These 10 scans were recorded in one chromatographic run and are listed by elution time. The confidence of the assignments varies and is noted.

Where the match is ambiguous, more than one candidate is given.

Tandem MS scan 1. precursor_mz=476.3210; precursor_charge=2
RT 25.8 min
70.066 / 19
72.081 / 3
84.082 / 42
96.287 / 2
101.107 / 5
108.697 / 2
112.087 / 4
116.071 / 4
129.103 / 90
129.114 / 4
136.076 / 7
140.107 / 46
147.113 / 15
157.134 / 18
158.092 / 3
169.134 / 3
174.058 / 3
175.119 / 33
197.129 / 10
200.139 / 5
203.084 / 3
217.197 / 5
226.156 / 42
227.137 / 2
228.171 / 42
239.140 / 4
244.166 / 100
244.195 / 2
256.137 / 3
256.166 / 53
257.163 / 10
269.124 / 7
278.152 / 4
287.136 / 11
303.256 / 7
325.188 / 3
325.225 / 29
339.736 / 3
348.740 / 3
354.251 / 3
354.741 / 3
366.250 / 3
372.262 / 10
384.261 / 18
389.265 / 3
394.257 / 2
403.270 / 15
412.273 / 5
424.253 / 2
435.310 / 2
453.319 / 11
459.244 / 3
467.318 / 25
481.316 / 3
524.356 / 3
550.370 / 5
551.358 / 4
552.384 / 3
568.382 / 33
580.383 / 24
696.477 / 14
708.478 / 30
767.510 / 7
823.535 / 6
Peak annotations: nothing assigned
Peptide matches: none found

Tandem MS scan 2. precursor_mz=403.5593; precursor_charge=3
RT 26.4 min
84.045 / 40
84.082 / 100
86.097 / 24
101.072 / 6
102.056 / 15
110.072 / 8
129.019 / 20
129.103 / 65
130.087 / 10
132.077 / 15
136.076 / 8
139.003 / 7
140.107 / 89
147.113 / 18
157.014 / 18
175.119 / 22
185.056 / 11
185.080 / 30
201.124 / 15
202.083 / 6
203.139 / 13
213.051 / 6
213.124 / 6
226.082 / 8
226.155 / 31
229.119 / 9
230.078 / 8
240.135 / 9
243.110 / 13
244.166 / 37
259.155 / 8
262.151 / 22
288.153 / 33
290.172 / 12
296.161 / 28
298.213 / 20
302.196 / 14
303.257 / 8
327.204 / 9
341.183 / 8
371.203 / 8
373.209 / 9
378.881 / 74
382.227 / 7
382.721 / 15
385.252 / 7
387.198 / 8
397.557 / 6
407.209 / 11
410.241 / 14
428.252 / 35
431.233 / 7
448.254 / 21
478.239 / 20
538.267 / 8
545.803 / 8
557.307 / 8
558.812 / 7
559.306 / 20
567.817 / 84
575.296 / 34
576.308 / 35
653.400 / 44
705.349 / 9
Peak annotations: 84.045 (imm E-H2O), 84.082 (imm K-NH3), 101.072 (imm Q), 102.056 (a1), 129.103 (y1-H2O), 130.087 (y1-NH3), 147.113 (y1), 226.155 (y2-H2O), 244.166 (y2), 296.161 (b2-H2O), 327.204 (y6++), 382.227 (y7-H2O++), 382.721 (y7-NH3++), 397.557 (precursor-H2O+++), 410.241 (y4-H2O), 428.252 (y4), 431.233 (b7-NH3++), 448.254 (y8++), 538.267 (b4-H2O), 653.400 (y6)
Peptide matches:
* EK[Propionyl]NQPKPSPK: 0.90
Mods: propionylation on K2; Monoisotopic mass: 1207.6561 Da; Protein's organism: Homo sapiens; Residues the ladder does not order: E1-K2, N3-Q4, P5-K6, P7-S8

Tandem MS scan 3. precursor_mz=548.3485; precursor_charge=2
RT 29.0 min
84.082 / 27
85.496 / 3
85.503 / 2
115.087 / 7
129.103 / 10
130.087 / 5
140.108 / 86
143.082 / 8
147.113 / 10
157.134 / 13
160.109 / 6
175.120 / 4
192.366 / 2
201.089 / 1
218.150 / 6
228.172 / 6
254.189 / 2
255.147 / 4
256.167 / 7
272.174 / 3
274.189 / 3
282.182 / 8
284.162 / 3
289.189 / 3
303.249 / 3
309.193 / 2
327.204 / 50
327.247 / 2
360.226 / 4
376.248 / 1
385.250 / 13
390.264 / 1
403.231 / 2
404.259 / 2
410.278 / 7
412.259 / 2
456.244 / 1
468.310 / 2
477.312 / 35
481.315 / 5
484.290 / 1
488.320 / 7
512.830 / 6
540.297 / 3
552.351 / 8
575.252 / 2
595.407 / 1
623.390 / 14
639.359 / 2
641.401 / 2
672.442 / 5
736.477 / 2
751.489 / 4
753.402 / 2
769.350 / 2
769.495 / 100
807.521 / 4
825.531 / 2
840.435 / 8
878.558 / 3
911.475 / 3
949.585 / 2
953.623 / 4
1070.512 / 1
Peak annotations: 84.082 (imm K-NH3), 115.087 (a2), 129.103 (y1-H2O), 130.087 (y1-NH3), 143.082 (b2), 147.113 (y1), 218.150 (y2), 228.172 (AK[Propionyl]-CO internal), 254.189 (K[Propionyl]P-CO internal), 256.167 (AK[Propionyl] internal), 282.182 (K[Propionyl]P internal), 289.189 (y3), 309.193 (b3-H2O), 327.204 (b3), 360.226 (y4), 385.250 (y7++), 404.259 (b7++), 410.278 (PK[Propionyl]K internal), 477.312 (y8++), 481.315 (PK[Propionyl]KA internal), 488.320 (y5), 512.830 (y9++), 552.351 (PK[Propionyl]KAA internal), 623.390 (PK[Propionyl]KAAA internal), 672.442 (y6), 736.477 (b6), 769.495 (y7), 949.585 (b9), 953.623 (y8)
Peptide matches:
* AAK[Propionyl]PK[Propionyl]KAAAK: 0.75
* AAK[Propionyl]PKK[Propionyl]AAAK: 0.15
Protein's organism: Homo sapiens

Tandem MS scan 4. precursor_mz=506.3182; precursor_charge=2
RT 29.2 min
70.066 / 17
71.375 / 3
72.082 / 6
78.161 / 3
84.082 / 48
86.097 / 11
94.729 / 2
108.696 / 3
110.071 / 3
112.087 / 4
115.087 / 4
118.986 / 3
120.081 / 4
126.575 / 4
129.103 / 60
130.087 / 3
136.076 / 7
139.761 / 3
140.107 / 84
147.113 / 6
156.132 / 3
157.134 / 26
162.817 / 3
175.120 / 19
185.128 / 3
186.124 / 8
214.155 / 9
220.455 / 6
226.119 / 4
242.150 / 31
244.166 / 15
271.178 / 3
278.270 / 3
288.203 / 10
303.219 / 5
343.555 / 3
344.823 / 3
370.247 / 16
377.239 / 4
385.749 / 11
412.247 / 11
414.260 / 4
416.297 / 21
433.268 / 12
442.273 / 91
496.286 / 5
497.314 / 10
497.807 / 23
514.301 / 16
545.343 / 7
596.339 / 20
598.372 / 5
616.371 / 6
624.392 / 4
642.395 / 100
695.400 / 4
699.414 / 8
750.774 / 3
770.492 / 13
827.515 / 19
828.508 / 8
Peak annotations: 70.066 (imm P), 84.082 (imm K-NH3), 86.097 (imm L/I), 112.087 (imm R-NH3), 129.103 (y1-H2O), 130.087 (y1-NH3), 147.113 (y1), 157.134 (a1), 186.124 (GK internal), 214.155 (a2), 242.150 (b2), 303.219 (y2), 370.247 (b3), 377.239 (y6-NH3++), 385.749 (y6++), 414.260 (y7++), 416.297 (y3), 433.268 (b7++), 496.286 (PELR internal), 497.314 (precursor-H2O++), 497.807 (precursor-NH3++), 545.343 (y4), 596.339 (b5), 624.392 (y5-H2O), 642.395 (y5), 770.492 (y6), 827.515 (y7)
Peptide matches:
* K[Propionyl]GKPELRK: 0.55
* [Propionyl]-KGKPELRK: 0.35
Protein's organism: Homo sapiens

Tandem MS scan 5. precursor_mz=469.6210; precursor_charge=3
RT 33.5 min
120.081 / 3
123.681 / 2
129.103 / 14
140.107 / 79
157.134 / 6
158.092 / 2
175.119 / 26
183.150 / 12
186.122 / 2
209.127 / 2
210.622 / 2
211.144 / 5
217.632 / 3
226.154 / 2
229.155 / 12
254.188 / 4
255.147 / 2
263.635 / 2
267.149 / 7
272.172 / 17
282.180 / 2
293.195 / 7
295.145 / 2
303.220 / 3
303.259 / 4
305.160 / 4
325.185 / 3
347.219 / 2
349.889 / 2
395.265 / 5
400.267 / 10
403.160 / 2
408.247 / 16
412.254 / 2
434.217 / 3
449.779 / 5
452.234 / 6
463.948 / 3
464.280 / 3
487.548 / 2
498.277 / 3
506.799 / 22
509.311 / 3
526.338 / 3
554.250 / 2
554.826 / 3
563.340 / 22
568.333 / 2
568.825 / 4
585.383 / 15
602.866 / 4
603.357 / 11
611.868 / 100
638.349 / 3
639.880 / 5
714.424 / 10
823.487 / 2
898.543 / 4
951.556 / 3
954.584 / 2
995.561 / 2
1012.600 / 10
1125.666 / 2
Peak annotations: 157.134 (a1), 158.092 (y1-NH3), 175.119 (y1), 183.150 (PL-CO internal), 186.122 (GK internal), 211.144 (PL internal), 226.154 (KP internal), 254.188 (a2), 255.147 (y2-NH3), 272.172 (y2), 282.180 (b2), 293.195 (y5++), 325.185 (PLN internal), 347.219 (b5++), 395.265 (b3), 400.267 (y3), 408.247 (y10+++), 412.254 (LNK[Propionyl] internal), 449.779 (y7++), 463.948 (precursor-NH3+++), 464.280 (precursor-NH3+++ M+1), 506.799 (y8++), 509.311 (b4), 554.826 (y9-NH3++), 563.340 (y9++), 585.383 (y5), 602.866 (y10-H2O++), 603.357 (y10-NH3++), 611.868 (y10++), 638.349 (PLNK[Propionyl]E internal), 714.424 (y6), 898.543 (y7), 995.561 (y8-NH3), 1012.600 (y8), 1125.666 (y9)
Peptide matches:
* K[Propionyl]PLNK[Propionyl]EGKKPR: 0.50
* [Propionyl]-KPLNK[Propionyl]EGKKPR: 0.35
* another sequence or form: 0.15

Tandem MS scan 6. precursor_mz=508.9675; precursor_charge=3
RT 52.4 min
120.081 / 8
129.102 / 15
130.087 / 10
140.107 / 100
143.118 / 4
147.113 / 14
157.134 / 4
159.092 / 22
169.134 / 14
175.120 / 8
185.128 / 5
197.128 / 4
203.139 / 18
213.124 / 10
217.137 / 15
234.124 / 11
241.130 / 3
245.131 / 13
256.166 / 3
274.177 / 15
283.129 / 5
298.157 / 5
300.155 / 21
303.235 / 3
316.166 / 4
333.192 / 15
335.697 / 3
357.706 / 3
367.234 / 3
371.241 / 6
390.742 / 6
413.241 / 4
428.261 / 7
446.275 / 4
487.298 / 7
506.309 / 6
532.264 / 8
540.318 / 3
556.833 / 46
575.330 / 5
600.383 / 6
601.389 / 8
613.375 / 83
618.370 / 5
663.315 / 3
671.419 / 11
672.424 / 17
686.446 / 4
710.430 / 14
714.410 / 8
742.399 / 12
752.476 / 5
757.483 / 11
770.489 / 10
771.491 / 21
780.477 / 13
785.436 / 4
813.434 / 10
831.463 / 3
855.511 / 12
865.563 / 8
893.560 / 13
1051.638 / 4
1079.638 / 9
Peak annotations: 129.102 (y1-H2O), 130.087 (y1-NH3), 147.113 (y1), 159.092 (imm W), 283.129 (b2-NH3), 300.155 (b2), 316.166 (y2-NH3), 333.192 (y2), 335.697 (b5++), 371.241 (ITR internal), 413.241 (b3), 428.261 (y7++), 446.275 (y3), 506.309 (y8++), 540.318 (b9++), 556.833 (y9++), 613.375 (y10++), 855.511 (y7)
Peptide matches:
* DK[Propionyl]ITRPGAK[Propionyl]LWK: 0.85
* another sequence or form: 0.15
Mods: propionylation on K2 and propionylation on K9; Monoisotopic mass: 1523.8824 Da; Protein's organism: Homo sapiens; Residues the ladder does not order: D1-K2, P6-K9

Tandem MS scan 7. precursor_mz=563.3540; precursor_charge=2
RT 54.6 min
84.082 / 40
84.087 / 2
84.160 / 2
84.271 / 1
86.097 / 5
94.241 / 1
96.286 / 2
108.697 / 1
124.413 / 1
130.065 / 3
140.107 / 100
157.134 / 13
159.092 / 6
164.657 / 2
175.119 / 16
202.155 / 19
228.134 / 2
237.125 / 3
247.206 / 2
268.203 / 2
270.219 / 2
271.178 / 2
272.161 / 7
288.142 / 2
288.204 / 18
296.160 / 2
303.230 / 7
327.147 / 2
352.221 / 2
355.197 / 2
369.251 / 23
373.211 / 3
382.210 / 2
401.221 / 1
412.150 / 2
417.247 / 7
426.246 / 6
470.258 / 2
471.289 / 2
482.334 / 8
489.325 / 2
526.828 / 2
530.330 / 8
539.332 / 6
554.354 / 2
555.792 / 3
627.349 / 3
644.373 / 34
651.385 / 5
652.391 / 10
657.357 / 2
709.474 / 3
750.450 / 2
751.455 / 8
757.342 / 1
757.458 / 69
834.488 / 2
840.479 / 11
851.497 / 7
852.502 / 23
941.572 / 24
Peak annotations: 86.097 (imm L/I), 157.134 (a1), 175.119 (y1), 228.134 (IN internal), 271.178 (y2-NH3), 288.204 (y2), 352.221 (b2-NH3), 369.251 (b2), 417.247 (y3), 470.258 (INLE internal), 471.289 (y7++), 482.334 (b3), 530.330 (y4), 554.354 (precursor-H2O++), 627.349 (y5-NH3), 644.373 (y5), 757.458 (y6), 941.572 (y7)
Peptide matches:
* K[Propionyl]K[Propionyl]INLELR: 0.85
* [Propionyl]-KK[Propionyl]INLELR: 0.05
Mods: propionylation on K1 and propionylation on K2; Monoisotopic mass: 1124.6917 Da; Protein's organism: Homo sapiens; Residues the ladder does not order: none

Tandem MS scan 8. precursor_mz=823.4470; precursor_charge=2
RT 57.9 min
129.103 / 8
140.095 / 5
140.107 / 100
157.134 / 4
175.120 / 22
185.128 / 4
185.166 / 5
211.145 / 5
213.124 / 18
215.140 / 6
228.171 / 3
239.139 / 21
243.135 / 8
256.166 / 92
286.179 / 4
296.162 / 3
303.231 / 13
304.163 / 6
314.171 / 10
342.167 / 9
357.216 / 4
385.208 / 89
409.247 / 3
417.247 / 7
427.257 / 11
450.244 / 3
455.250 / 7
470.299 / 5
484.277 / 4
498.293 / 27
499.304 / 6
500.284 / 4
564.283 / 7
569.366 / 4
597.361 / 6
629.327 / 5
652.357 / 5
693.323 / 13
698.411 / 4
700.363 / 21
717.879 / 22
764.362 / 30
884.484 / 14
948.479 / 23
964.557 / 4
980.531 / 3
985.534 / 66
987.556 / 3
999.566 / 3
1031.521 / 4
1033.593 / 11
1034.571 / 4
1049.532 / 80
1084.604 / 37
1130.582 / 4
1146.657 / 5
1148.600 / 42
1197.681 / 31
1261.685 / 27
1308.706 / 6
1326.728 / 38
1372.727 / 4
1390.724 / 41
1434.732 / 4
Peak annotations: 175.120 (y1), 215.140 (EL-CO internal), 228.171 (a2), 239.139 (b2-NH3), 243.135 (EL internal), 256.166 (b2), 286.179 (TK[Propionyl] internal), 296.162 (K[Propionyl]E-H2O internal), 304.163 (y2), 314.171 (K[Propionyl]E internal), 357.216 (a3), 385.208 (b3), 409.247 (K[Propionyl]EL-H2O internal), 417.247 (y3), 427.257 (K[Propionyl]EL internal), 470.299 (a4), 498.293 (b4), 500.284 (y4-CH4SO), 564.283 (y4), 569.366 (a5), 597.361 (b5), 629.327 (y5-CH4SO), 693.323 (y5), 698.411 (b6), 700.363 (y6-CH4SO), 764.362 (y6), 884.484 (y7-CH4SO), 948.479 (y7), 985.534 (y8-CH4SO), 1031.521 (y8-H2O), 1049.532 (y8), 1084.604 (y9-CH4SO), 1130.582 (y9-H2O), 1148.600 (y9), 1197.681 (y10-CH4SO), 1261.685 (y10), 1326.728 (y11-CH4SO), 1372.727 (y11-H2O), 1390.724 (y11)
Peptide matches:
* AK[Propionyl]ELVTK[Propionyl]AEM[Oxidation]LER: 0.90
Mods: propionylation on K2, propionylation on K7 and oxidation on M10; Monoisotopic mass: 1644.8757 Da; Protein's organism: Homo sapiens; Residues the ladder does not order: A1-K2

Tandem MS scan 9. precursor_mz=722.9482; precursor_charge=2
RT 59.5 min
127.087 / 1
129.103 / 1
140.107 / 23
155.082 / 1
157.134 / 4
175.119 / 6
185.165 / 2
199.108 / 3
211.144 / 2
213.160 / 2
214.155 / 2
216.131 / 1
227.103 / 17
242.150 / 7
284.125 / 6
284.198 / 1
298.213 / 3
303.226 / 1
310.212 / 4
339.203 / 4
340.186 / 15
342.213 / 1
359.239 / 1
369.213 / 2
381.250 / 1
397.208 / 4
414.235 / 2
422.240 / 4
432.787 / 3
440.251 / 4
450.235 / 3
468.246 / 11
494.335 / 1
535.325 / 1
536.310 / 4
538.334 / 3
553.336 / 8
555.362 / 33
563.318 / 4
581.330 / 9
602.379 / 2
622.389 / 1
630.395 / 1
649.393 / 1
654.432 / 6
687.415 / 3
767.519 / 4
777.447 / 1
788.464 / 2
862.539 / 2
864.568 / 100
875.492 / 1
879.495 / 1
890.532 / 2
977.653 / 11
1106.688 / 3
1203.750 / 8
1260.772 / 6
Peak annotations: 127.087 (GP-CO internal), 155.082 (GP internal), 157.134 (a1), 175.119 (y1), 185.165 (LV-CO internal), 199.108 (PE-CO internal), 211.144 (LP internal), 213.160 (LV internal), 214.155 (a2), 227.103 (PE internal), 242.150 (b2), 284.125 (GPE internal), 284.198 (VK[Propionyl] internal), 310.212 (PLV internal), 339.203 (b3), 340.186 (PEL internal), 342.213 (y2-NH3), 359.239 (y2), 381.250 (PVK[Propionyl] internal), 397.208 (GPEL internal), 432.787 (y7++), 440.251 (a4), 450.235 (b4-H2O), 468.246 (b4), 538.334 (y4-NH3), 553.336 (a5), 555.362 (y4), 563.318 (b5-H2O), 581.330 (b5), 602.379 (y10++), 649.393 (PELPLV internal), 654.432 (y5), 767.519 (y6), 862.539 (a8), 864.568 (y7), 890.532 (b8), 977.653 (y8), 1106.688 (y9), 1203.750 (y10), 1260.772 (y11)
Peptide matches:
* K[Propionyl]GPELPLVPVK[Propionyl]R: 0.80
* [Propionyl]-KGPELPLVPVK[Propionyl]R: 0.10
Protein's organism: Homo sapiens

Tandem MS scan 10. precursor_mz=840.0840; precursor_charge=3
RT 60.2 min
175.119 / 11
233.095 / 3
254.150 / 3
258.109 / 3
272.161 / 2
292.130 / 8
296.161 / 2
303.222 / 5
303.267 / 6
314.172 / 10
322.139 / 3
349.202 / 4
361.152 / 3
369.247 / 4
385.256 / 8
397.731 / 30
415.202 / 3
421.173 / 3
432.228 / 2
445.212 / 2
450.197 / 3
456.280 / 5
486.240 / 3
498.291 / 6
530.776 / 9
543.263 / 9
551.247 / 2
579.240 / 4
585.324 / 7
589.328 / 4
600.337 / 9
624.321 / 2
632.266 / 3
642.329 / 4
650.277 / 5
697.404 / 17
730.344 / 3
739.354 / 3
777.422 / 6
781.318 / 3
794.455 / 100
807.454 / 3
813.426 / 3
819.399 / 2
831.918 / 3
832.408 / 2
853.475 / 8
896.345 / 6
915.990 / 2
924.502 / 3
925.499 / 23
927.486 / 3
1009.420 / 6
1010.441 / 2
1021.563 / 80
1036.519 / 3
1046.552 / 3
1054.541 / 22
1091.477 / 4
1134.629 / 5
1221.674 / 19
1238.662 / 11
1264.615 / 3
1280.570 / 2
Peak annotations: 175.119 (y1), 254.150 (SK[Propionyl]-H2O internal), 258.109 (QE internal), 272.161 (SK[Propionyl] internal), 292.130 (YQ internal), 296.161 (PPT internal), 314.172 (K[Propionyl]E internal), 322.139 (b3), 349.202 (y6++), 369.247 (K[Propionyl]K[Propionyl] internal), 385.256 (y3), 397.731 (y7++), 421.173 (YQE internal), 445.212 (K[Propionyl]EM internal), 450.197 (b4), 456.280 (SK[Propionyl]K[Propionyl] internal), 498.291 (K[Propionyl]K[Propionyl]E internal), 551.247 (a5), 579.240 (b5), 585.324 (SK[Propionyl]K[Propionyl]E internal), 600.337 (y5), 632.266 (b6-H2O), 650.277 (b6), 697.404 (y6), 777.422 (y7-NH3), 781.318 (b7), 794.455 (y7), 896.345 (b8), 925.499 (y8), 1009.420 (b9), 1036.519 (y9-H2O), 1054.541 (y9), 1238.662 (y10), 1280.570 (b11)
Peptide matches:
* SAYQEAMDISK[Propionyl]K[Propionyl]EMPPTNPIR: 0.90
Mods: propionylation on K11 and propionylation on K12; Monoisotopic mass: 2517.2243 Da; Protein's organism: Homo sapiens; Residues the ladder does not order: S1-Y3, S10-K11, T17-N18, P19-I20

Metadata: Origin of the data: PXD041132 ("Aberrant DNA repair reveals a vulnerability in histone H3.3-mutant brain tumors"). Species of origin: Homo sapiens. The study asks how pediatric glioma histone H3.3 mutations (K27M, G34R, G34V) affect histone modifications alongside aberrant DNA repair. U2OS cells expressing SNAP-tagged wild-type or mutant H3.3 were extracted, and histone bands were profiled for post-translational modifications by label-free LC-MS/MS, with solvent blanks included. Conditions of this sample: strain: U2OS; material: cells (histone gel bands from total extract). For digestion, trypsin was used. The measurements used Q Exactive HF as the mass spectrometer and HCD for fragmentation.